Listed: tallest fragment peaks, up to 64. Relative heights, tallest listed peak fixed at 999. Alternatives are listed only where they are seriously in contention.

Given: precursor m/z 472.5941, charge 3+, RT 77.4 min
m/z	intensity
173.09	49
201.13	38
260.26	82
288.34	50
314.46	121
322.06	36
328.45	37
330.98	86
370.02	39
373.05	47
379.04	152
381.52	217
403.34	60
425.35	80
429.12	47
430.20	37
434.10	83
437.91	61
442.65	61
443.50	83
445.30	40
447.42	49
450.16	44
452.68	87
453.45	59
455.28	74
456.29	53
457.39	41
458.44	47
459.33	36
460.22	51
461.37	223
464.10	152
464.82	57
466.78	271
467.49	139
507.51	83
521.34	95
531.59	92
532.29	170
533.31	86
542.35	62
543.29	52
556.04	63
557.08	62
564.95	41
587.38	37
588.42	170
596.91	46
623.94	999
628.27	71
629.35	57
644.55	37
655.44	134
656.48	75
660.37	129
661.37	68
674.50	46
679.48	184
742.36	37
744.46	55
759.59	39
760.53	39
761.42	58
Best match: KLGGWITQEDLR
Est. probability: 0.99
Formula: C63H102N18O19 | Calculated mass: 1414.7569 Da | Precursor error: +2.5 ppm | Cleavages seen: 6 of 11 | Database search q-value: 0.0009
Ions assigned:
173.09	49	?
201.13	38	?
260.26	82	?
288.34	50	y2
314.46	121	?
322.06	36	?
328.45	37	?
330.98	86	y5^2+
370.02	39	?
373.05	47	?
379.04	152	b7^2+
381.52	217	y6^2+
403.34	60	y3
425.35	80	?
429.12	47	?
430.20	37	?
434.10	83	?
437.91	61	y7^2+
442.65	61	?
443.50	83	?
445.30	40	?
447.42	49	?
450.16	44	?
452.68	87	?
453.45	59	?
455.28	74	?
456.29	53	?
457.39	41	?
458.44	47	?
459.33	36	?
460.22	51	?
461.37	223	?
464.10	152	?
464.82	57	?
466.78	271	precursor-18^3+
467.49	139	?
507.51	83	b9^2+
521.34	95	?
531.59	92	?
532.29	170	y4
533.31	86	?
542.35	62	b5
543.29	52	?
556.04	63	?
557.08	62	?
564.95	41	?
587.38	37	?
588.42	170	?
596.91	46	?
623.94	999	?
628.27	71	?
629.35	57	?
644.55	37	?
655.44	134	b6
656.48	75	b6 iso1
660.37	129	y5
661.37	68	y5 iso1
674.50	46	?
679.48	184	?
742.36	37	?
744.46	55	?
759.59	39	?
760.53	39	?
761.42	58	y6

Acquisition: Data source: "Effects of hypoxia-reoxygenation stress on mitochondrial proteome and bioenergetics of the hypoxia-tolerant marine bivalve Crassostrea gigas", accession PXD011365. Organism: Magallana gigas. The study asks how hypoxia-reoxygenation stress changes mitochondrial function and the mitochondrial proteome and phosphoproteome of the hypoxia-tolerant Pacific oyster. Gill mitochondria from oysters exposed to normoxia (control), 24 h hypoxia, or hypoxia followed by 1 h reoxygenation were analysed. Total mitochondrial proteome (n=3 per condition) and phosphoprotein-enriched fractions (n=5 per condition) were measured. Conditions of this sample: material: gill mitochondria; extract: phosphoprotein-enriched mitochondrial proteins. Proteolytic enzyme: trypsin. The data were collected using CID fragmentation. The fragment scans are low resolution (about ±0.5 m/z).